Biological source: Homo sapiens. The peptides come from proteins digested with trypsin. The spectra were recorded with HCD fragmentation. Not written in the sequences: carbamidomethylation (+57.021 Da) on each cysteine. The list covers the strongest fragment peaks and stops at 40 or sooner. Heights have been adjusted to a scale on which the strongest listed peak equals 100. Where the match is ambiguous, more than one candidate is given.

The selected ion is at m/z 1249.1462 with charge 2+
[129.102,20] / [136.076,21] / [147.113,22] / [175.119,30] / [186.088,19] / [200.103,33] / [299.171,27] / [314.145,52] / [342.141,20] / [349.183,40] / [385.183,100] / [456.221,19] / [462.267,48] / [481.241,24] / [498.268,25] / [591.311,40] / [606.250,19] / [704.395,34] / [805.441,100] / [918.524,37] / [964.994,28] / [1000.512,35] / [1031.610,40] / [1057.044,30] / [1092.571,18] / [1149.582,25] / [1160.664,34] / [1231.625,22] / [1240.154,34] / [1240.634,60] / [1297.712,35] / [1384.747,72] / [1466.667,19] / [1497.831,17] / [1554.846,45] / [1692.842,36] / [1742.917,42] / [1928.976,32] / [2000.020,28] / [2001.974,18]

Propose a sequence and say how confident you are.
AQNAIAGEGMGISHELITLEISSR (confident, 99%)

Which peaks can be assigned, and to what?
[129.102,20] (?) / [136.076,21] (?) / [147.113,22] (?) / [175.119,30] (y1) / [186.088,19] (NA internal) / [200.103,33] (b2) / [299.171,27] (NAI internal) / [314.145,52] (b3) / [342.141,20] (?) / [349.183,40] (y3) / [385.183,100] (b4) / [456.221,19] (?) / [462.267,48] (y4) / [481.241,24] (b5-NH3) / [498.268,25] (b5) / [591.311,40] (y5) / [606.250,19] (?) / [704.395,34] (y6) / [805.441,100] (y7) / [918.524,37] (y8) / [964.994,28] (y18²⁺) / [1000.512,35] (y19²⁺) / [1031.610,40] (y9) / [1057.044,30] (y20²⁺) / [1092.571,18] (y21²⁺) / [1149.582,25] (y22²⁺) / [1160.664,34] (y10) / [1231.625,22] (?) / [1240.154,34] (?) / [1240.634,60] (p-NH3²⁺) / [1297.712,35] (y11) / [1384.747,72] (y12) / [1466.667,19] (b15) / [1497.831,17] (y13) / [1554.846,45] (y14) / [1692.842,36] (b17) / [1742.917,42] (y16) / [1928.976,32] (y18) / [2000.020,28] (y19) / [2001.974,18] (?)

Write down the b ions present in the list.
b2, b3, b4, b5, b15 and b17.

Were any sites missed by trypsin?
None were missed.

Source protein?
Interferon-induced GTP-binding protein Mx1 (MX1, P20591), residues 146 to 169.

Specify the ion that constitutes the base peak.
Identity of m/z 805.441: y7 - the last 7 residues (TLEISSR), charge 1+.